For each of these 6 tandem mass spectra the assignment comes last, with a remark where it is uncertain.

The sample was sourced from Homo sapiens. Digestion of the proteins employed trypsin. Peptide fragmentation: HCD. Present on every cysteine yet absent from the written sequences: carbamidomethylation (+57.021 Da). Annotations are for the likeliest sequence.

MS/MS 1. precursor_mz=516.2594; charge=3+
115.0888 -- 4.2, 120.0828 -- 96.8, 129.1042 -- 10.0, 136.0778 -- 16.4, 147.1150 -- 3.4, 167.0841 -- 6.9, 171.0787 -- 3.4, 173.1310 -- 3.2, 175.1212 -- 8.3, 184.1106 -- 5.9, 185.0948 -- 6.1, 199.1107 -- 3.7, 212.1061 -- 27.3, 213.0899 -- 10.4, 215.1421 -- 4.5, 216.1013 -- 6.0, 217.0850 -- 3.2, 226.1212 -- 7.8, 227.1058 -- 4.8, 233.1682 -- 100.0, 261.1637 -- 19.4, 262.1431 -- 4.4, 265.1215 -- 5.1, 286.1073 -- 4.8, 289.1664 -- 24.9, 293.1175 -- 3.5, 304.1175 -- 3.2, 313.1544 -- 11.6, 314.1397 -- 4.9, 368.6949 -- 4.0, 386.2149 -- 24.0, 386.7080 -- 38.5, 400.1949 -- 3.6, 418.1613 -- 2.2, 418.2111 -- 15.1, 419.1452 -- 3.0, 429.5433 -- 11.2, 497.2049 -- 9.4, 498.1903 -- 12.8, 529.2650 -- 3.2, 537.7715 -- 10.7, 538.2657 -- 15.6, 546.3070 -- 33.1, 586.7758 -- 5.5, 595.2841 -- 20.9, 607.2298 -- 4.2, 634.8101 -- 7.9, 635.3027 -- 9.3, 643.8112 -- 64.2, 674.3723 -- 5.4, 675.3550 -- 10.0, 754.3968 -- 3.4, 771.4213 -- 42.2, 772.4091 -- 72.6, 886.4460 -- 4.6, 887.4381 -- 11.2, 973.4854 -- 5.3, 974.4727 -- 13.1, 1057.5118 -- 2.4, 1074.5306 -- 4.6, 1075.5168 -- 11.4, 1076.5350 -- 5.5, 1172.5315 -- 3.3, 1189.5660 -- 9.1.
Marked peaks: 175.12 -> y1 +R, 289.17 -> y2 +N, 418.21 -> y3 +E, 546.31 -> y4 +K, 675.36 -> y5 +Q(+0.98), 772.41 -> y6 +P, 386.71 -> y6^2, 887.44 -> y7 +D, 974.47 -> y8 +S, 1075.52 -> y9 +T, 538.27 -> y9^2, 1189.57 -> y10 +N, 595.28 -> y10^2, 643.81 -> y11^2 +P, 429.54 -> y11^3, 261.16 -> b2 +LF, 400.19 -> y3-H2O, 754.40 -> y6-H2O, 1057.51 -> y9-H2O, 529.27 -> y9-H2O^2, 1172.53 -> y10-NH3, 586.78 -> y10-NH3^2, 634.81 -> y11-H2O^2, 635.30 -> y11-NH3^2, 233.17 -> a2, 184.11 -> internal PN-CO, 185.09 -> internal DP-CO, 199.11 -> internal PQ(+0.98)-CO, 212.11 -> internal PN, 213.09 -> internal DP, 216.10 -> internal NT, 227.11 -> internal PQ(+0.98), 286.11 -> internal TSD-H2O, 304.12 -> internal TSD, 313.15 -> internal PNT, 418.16 -> internal NTSD, 120.08 -> immonium F
Likeliest peptide: LFPNTSDPQ(+0.98)KENR - 0.55; else LFPN(+0.98)TSDPQKENR - 0.40
Species: Homo sapiens
Precursor neutral mass: 1545.756 Da

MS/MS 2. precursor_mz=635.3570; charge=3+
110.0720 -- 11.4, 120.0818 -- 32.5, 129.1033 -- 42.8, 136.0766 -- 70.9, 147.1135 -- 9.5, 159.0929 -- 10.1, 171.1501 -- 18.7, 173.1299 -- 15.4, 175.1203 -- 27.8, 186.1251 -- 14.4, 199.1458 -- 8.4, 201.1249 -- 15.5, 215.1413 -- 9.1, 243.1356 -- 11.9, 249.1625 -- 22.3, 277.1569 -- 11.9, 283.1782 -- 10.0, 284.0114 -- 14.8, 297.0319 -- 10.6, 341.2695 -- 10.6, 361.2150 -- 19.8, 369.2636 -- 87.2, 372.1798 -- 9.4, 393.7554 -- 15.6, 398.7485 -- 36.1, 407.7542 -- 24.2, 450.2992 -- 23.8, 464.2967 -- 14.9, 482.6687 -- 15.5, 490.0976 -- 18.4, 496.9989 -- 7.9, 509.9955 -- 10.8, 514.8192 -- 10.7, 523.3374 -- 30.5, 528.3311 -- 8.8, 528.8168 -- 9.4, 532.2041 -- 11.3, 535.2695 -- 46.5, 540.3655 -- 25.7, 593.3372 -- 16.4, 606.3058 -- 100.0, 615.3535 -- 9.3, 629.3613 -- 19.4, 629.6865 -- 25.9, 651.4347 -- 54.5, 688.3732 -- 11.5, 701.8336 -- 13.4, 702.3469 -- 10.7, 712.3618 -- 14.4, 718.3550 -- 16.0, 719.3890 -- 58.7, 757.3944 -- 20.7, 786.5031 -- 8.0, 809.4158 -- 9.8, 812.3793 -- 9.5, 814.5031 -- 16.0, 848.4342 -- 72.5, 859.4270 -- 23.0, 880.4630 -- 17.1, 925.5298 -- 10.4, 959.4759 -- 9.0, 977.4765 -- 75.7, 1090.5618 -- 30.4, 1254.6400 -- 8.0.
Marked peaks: 175.12 -> y1 +R, 535.27 -> y4 +TQM, 606.31 -> y5 +A, 719.39 -> y6 +I, 848.43 -> y7 +E, 977.48 -> y8 +E, 1090.56 -> y9 +L, 369.26 -> b3 +RVL, 523.34 -> b5 +PG, 651.43 -> b6 +K, 814.50 -> b7 +Y, 407.75 -> b7^2, 464.30 -> b8^2 +L, 528.82 -> b9^2 +E, 593.34 -> b10^2 +E, 959.48 -> y8-H2O, 120.08 -> b2-NH3^2, 398.75 -> b7-H2O^2, 341.27 -> a3, 786.50 -> a7, 629.69 -> precursor-NH3^3, 186.13 -> internal GK, 215.14 -> internal LE-CO, 243.14 -> internal LE, 249.16 -> internal YL-CO, 277.16 -> internal YL, 283.18 -> internal PGK, 372.18 -> internal LEE, 688.37 -> internal PGKYLE, 136.08 -> immonium Y
Likeliest peptide: RVLPGKYLEEIATQMR - 0.99
PTMs: none
Calculated mass: 1903.0350 Da
Explained intensity: 65%
Species: Homo sapiens
Precursor neutral mass: 1903.049 Da
Stretches of unproven order: R1-L3, P4-G5, T13-M15

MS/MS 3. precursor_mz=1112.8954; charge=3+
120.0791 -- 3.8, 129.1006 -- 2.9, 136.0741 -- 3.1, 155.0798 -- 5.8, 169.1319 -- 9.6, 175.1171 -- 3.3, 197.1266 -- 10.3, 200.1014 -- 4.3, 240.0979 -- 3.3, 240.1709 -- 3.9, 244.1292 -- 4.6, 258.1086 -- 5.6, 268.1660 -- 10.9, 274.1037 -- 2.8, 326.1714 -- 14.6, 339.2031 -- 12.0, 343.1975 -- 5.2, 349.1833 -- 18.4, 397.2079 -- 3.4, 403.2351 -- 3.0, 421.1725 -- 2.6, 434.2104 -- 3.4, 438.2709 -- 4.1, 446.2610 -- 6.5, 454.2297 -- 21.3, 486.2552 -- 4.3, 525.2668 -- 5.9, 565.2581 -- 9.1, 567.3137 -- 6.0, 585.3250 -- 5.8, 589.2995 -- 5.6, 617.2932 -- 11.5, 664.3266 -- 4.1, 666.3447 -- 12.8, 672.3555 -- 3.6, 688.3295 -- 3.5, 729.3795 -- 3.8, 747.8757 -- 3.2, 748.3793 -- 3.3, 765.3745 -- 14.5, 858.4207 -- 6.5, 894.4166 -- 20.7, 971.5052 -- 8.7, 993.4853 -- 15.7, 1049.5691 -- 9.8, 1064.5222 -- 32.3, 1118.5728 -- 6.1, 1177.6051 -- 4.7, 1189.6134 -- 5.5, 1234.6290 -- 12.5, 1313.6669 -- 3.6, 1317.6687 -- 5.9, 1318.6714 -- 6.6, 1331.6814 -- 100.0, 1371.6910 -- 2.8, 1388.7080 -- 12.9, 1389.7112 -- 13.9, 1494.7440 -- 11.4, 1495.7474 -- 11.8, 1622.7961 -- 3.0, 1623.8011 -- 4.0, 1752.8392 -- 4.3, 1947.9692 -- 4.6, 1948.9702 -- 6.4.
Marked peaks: 175.12 -> y1 +R, 349.18 -> y3 +SS, 565.26 -> y5 +TD, 664.33 -> y6 +V, 765.37 -> y7 +T, 894.42 -> y8 +E, 993.49 -> y9 +V, 1064.52 -> y10 +A, 1177.61 -> y11 +I, 1234.63 -> y12 +G, 1331.68 -> y13 +P, 666.34 -> y13^2, 1494.74 -> y14 +Y, 747.88 -> y14^2, 1622.80 -> y15 +Q, 1947.97 -> y18 +PVE, 486.26 -> b4, 585.33 -> b5 +V, 672.36 -> b6 +S, 729.38 -> b7 +G, 858.42 -> b8 +E, 971.51 -> b9 +L, 1118.57 -> b10 +F, 1189.61 -> b11 +A, 1317.67 -> b12 +Q, 1388.71 -> b13 +A, 1313.67 -> y13-H2O, 567.31 -> b5-H2O, 1371.69 -> b13-NH3, 155.08 -> internal PG, 169.13 -> internal PV-CO, 197.13 -> internal PV, 200.10 -> internal AQ, 240.10 -> internal EQ-H2O, 244.13 -> internal DK, 258.11 -> internal EQ, 268.17 -> internal APV, 274.10 -> internal SGE, 326.17 -> internal PVE, 339.20 -> internal PGIA, 343.20 -> internal DKV, 397.21 -> internal APVE, 421.17 -> internal EQY, 438.27 -> internal PGIAV, 454.23 -> internal PVEQ, 617.29 -> internal PVEQY, 120.08 -> immonium F, 136.07 -> immonium Y, 748.38 -> y14^2+i, 1318.67 -> b12+i, 1389.71 -> b13+i, 1495.75 -> y14+i, 1623.80 -> y15+i, 1948.97 -> y18+i
Likeliest peptide: LEDKVSGELFAQAPVEQYPGIAVETVTDSSR picked at isotope +1 - 0.90
PTMs: none
Calculated mass: 3334.6569 Da
Explained intensity: 92%
Species: Homo sapiens
Precursor neutral mass: 3335.664 Da (M+1 peak)
Stretches of unproven order: L1-K4, P14-E16, T27-D28

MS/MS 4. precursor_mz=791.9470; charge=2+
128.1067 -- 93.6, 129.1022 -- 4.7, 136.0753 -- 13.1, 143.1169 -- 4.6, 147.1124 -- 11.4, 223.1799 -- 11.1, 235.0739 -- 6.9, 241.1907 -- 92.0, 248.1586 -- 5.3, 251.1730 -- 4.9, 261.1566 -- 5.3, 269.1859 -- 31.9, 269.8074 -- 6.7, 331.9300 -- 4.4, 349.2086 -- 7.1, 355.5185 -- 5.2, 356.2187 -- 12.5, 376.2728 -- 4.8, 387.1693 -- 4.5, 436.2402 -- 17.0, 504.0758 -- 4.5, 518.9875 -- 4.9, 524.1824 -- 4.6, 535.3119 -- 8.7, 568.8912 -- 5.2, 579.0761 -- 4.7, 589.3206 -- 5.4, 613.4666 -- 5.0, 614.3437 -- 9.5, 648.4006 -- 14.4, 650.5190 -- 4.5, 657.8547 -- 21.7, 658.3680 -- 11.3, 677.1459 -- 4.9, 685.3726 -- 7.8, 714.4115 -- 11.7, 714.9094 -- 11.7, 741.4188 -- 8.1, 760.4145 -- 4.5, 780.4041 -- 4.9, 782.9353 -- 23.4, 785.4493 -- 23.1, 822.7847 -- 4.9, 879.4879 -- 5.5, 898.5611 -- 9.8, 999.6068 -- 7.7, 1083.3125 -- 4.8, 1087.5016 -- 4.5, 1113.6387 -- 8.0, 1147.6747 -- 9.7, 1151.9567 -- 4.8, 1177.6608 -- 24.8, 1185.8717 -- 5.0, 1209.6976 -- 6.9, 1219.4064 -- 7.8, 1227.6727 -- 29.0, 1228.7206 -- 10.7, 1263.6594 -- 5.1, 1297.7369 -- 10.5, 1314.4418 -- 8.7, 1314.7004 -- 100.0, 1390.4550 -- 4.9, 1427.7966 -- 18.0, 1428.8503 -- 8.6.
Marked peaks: 147.11 -> y1 +K, 248.16 -> y2 +T, 349.21 -> y3 +T, 436.24 -> y4 +S, 535.31 -> y5 +V, 648.40 -> y6 +L, 785.45 -> y7 +H, 1113.64 -> y10 +NTL, 1227.67 -> y12 +GG, 614.34 -> y12^2, 1314.70 -> y13 +S, 657.85 -> y13^2, 1427.80 -> y14 +L, 269.19 -> b2 +(+42.01)-LL, 356.22 -> b3 +S, 129.10 -> y1-H2O, 251.17 -> b2-H2O, 128.11 -> a1, 241.19 -> a2, 782.94 -> precursor-H2O^2
Likeliest peptide: (+42.01)-LLSGGNTLHLVSTTK - 0.90
PTMs: acetylation on the N-terminus
Calculated mass: 1581.8726 Da
Explained intensity: 63%
Species: Homo sapiens
Precursor neutral mass: 1581.879 Da
Stretches of unproven order: N6-L8

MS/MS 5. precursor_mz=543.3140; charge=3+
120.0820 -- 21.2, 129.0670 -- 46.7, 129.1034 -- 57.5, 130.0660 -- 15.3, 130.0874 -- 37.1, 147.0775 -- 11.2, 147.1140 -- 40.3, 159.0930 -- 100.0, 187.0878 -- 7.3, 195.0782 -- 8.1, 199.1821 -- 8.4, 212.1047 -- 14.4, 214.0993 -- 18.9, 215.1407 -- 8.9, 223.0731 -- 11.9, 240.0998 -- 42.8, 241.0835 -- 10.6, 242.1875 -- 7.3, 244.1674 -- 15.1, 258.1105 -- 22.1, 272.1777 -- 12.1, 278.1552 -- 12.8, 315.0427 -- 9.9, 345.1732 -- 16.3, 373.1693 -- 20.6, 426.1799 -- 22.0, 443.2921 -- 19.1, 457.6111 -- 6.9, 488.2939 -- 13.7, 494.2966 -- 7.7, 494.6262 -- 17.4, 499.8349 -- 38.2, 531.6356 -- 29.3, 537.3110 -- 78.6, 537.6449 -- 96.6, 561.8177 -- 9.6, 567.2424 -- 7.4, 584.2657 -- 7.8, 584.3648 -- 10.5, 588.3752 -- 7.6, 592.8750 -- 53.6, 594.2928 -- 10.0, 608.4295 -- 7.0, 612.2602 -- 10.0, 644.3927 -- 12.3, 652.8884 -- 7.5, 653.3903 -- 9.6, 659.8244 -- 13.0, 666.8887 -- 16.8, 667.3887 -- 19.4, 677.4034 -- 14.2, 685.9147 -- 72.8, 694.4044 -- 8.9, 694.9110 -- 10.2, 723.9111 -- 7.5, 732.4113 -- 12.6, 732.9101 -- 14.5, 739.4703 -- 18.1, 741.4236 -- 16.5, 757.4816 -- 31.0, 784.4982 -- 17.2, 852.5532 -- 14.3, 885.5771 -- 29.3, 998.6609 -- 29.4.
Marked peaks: 147.11 -> y1 +K, 278.16 -> y2 +M, 488.29 -> y4 +PL, 644.39 -> y5 +R, 757.48 -> y6 +L, 885.58 -> y7 +K, 443.29 -> y7^2, 998.66 -> y8 +L, 499.83 -> y8^2, 592.88 -> y9^2 +W, 685.91 -> y10^2 +W, 457.61 -> y10^3, 258.11 -> b2 +EQ, 129.10 -> y1-H2O, 130.09 -> y1-NH3, 584.36 -> y9-NH3^2, 677.40 -> y10-NH3^2, 240.10 -> b2-H2O, 241.08 -> b2-NH3, 426.18 -> b3-H2O, 612.26 -> b4-H2O, 561.82 -> b8-H2O^2, 666.89 -> b10-H2O^2, 732.41 -> b11-H2O^2, 537.31 -> precursor-H2O^3, 242.19 -> internal LK, 345.17 -> internal WW-CO, 373.17 -> internal WW, 159.09 -> immonium W, 537.64 -> precursor-H2O^3+i, 667.39 -> b10-H2O^2+i, 732.91 -> b11-H2O^2+i
Likeliest peptide: EQWWLKLRPLMK - 0.99
PTMs: none
Calculated mass: 1626.9068 Da
Explained intensity: 70%
Species: Homo sapiens
Precursor neutral mass: 1626.920 Da
Stretches of unproven order: E1-Q2, P9-L10

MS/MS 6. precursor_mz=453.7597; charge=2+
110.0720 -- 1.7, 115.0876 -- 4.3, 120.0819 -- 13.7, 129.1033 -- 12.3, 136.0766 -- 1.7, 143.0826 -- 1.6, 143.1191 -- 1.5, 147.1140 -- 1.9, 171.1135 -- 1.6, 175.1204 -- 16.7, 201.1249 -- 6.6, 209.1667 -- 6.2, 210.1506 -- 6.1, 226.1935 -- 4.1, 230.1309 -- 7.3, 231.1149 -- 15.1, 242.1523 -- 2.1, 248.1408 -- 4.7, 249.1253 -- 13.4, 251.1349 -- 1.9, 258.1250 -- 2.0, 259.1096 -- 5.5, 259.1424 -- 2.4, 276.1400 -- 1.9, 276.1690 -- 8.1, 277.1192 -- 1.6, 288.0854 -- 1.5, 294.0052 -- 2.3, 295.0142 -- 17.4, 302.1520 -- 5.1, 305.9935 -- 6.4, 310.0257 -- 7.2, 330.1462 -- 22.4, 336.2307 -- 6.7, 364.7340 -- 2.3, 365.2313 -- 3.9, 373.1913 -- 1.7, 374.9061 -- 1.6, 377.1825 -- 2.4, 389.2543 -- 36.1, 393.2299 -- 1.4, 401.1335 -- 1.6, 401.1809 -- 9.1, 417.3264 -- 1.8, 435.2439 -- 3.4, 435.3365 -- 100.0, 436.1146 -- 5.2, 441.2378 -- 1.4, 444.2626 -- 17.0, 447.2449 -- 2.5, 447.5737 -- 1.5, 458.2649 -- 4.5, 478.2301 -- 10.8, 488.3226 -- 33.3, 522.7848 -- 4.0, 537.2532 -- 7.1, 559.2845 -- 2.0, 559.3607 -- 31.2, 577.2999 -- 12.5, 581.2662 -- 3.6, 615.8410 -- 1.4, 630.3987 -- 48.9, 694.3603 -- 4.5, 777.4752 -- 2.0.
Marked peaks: 175.12 -> y1 +R, 276.17 -> y2 +T, 389.25 -> y3 +L, 488.32 -> y4 +V, 559.36 -> y5 +A, 630.40 -> y6 +A, 777.48 -> y7 +F, 277.12 -> b2 +Q(+0.98)F, 259.14 -> y2-NH3, 259.11 -> b2-H2O, 330.15 -> b3-H2O, 401.18 -> b4-H2O, 249.13 -> a2, 115.09 -> internal AA-CO, 143.08 -> internal AA, 143.12 -> internal AV-CO, 171.11 -> internal AV, 242.15 -> internal AAV, 120.08 -> immonium F
Likeliest peptide: Q(+0.98)FAAVLTR - 0.99
PTMs: deamidation on Q1
Calculated mass: 905.4971 Da
Explained intensity: 45%
Species: Homo sapiens
Precursor neutral mass: 905.505 Da
Stretches of unproven order: none